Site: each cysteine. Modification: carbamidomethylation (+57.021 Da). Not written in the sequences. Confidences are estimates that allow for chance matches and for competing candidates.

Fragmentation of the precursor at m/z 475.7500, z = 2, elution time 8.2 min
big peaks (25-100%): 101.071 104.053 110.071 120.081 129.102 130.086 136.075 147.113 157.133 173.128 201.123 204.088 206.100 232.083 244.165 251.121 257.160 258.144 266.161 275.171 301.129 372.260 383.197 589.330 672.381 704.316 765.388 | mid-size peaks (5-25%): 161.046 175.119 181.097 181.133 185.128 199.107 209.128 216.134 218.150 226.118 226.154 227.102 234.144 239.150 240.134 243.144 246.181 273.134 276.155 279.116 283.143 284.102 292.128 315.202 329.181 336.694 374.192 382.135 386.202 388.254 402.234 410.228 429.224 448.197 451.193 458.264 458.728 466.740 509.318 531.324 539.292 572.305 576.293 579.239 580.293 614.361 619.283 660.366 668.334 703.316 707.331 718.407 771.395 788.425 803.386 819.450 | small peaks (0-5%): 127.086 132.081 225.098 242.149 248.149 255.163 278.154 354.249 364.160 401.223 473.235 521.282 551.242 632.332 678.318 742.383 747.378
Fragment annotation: 147.113 = y1, 244.165 = y2, 372.260 = y3, 509.318 = y4, 255.163 = y4^2, 672.381 = y5, 336.694 = y5^2, 819.450 = y6, 410.228 = y6^2, 279.116 = b2, 579.239 = b4, 707.331 = b5, 129.102 = y1-H2O, 130.086 = y1-NH3, 226.154 = y2-H2O, 354.249 = y3-H2O, 251.121 = a2, 551.242 = a4, 466.740 = p-H2O^2, 429.224 = int. YHK, 448.197 = int. FYH, 576.293 = int. FYHK, 104.053 = immonium M, 110.071 = immonium H, 120.081 = immonium F, 136.075 = immonium Y
Call: MFYHKPK 99%
Modified residues: none; Elemental formula: C46H67N11O9S; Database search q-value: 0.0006; Protein: ATP-binding cassette sub-family D member 2 (ABCD2, Q9UBJ2); Residues: 622-628; Organism: Homo sapiens

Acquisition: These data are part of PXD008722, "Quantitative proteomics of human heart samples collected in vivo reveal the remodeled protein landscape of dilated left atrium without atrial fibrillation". The analysed material came from Homo sapiens. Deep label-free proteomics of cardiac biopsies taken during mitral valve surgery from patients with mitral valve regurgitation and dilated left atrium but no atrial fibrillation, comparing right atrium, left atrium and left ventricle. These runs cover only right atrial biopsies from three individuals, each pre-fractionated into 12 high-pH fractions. Sample conditions: material: right atrium biopsy; clinical group: mitral valve regurgitation; fraction: 3. The digesting enzyme was trypsin. The instrument was Q Exactive, and the fragmentation method was HCD.